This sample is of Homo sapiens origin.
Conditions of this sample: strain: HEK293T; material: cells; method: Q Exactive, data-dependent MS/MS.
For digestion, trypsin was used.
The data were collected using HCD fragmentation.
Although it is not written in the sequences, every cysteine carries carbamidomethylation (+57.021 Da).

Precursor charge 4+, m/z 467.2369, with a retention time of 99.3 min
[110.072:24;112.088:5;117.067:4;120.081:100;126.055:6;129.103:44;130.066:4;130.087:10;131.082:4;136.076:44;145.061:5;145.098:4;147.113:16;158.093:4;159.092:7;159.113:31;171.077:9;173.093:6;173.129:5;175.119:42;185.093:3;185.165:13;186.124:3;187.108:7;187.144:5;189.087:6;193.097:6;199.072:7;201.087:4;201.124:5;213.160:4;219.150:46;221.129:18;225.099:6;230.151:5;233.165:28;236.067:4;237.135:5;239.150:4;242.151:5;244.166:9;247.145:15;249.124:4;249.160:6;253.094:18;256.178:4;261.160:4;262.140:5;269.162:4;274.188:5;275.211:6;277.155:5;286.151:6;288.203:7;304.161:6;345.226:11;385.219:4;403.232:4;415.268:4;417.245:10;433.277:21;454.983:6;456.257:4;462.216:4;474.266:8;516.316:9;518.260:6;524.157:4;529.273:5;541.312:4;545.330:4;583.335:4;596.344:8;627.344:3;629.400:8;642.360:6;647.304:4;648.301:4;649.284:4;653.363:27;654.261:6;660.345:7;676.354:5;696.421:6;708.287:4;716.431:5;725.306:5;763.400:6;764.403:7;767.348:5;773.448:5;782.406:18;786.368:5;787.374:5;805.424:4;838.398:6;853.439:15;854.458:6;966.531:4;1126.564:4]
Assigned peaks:
* 147.11 = y1
* 275.21 = y2
* 433.28 = y4
* 145.10 = y4+++
* 596.34 = y5
* 653.36 = y6
* 782.41 = y7
* 853.44 = y8
* 966.53 = y9
* 1126.56 = y10
* 247.15 = b2
* 129.10 = y1-H2O
* 130.09 = y1-NH3
* 415.27 = y4-H2O
* 764.40 = y7-H2O
* 787.37 = b14-H2O++
* 219.15 = a2
* 110.07 = immonium H
* 120.08 = immonium F
* 136.08 = immonium Y
Possible identities:
  VFLQDHCLAEGYGTKK (very high)
PTMs: only the fixed ones | Calculated mass: 1864.9142 Da | Precursor error: +2.3 ppm | Explained intensity: 44% | Bonds covered: 10 of 15 | Protein: NF-kappa-B-repressing factor (NKRF, O15226) | Position in protein: 380-395 | Protein's organism: Homo sapiens | Neutral mass: 1864.918 Da | Residues whose order the peaks leave open: V1-F2, L3-H6, G13-T14